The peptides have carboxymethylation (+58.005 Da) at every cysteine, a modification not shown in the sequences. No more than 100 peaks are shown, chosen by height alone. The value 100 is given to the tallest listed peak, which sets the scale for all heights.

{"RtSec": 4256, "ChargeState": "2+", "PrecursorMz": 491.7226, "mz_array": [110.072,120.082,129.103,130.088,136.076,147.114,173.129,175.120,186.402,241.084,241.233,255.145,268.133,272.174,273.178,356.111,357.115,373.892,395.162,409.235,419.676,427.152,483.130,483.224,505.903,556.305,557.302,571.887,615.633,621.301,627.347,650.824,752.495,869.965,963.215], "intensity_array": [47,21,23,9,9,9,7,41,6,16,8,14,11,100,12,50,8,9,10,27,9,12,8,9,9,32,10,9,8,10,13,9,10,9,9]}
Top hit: (pyro)-QEDAFHPR [99%]
Modifications: cyclisation to pyroglutamate on the N-terminus; Monoisotopic mass: 981.4304 Da; Mass error: +0.2 ppm; Backbone bonds with an ion: 6 of 7; Protein match: Partitioning defective 3 homolog (PARD3, Q8TEW0)
Assigned peaks: 110.07 -> immonium H; 120.08 -> immonium F; 175.12 -> y1; 241.08 -> b2; 255.15 -> y2-NH3; 272.17 -> y2; 273.18 -> y2 M+1; 356.11 -> b3; 357.12 -> b3 M+1; 409.24 -> y3; 427.15 -> b4; 556.31 -> y4; 627.35 -> y5

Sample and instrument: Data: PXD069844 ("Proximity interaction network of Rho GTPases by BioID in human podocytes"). Sample from Homo sapiens. The enzyme used for digestion was trypsin. MS instrument: Orbitrap Fusion.